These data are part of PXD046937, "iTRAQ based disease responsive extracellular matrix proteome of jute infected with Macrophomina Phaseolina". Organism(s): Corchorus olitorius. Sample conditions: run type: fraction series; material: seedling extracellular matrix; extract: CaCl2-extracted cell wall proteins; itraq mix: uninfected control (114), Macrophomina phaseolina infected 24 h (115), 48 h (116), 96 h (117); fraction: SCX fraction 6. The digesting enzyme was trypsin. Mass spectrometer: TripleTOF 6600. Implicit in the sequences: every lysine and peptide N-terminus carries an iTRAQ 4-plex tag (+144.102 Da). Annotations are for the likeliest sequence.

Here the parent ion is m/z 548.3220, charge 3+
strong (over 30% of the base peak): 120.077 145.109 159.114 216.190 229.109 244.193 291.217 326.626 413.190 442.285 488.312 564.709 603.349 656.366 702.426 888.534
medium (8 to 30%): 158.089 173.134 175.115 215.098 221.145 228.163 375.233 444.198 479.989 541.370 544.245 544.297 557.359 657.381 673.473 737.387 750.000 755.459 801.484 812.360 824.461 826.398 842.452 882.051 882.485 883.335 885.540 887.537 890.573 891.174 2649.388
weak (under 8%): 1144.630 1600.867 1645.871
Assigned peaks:
145.109: cleaved tag
158.089: y1-NH3
175.115: y1
216.190: a1
375.233: y3
442.285: b3
488.312: y4
603.349: y5
656.366: b5
702.426: y6
755.459: b6
801.484: y7
824.461: b7-H2O
842.452: b7
888.534: y8
Hits:
1. VPTVDVSVVDLTVR [confident]
Modifications: only the fixed ones
Chemical formula: C70[13C]3H127N18[15N]O23
Error: +1.1 ppm
Bond coverage: 9 of 13
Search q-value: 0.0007
Protein's organism: Corchorus olitorius
Observed mass: 1641.944 Da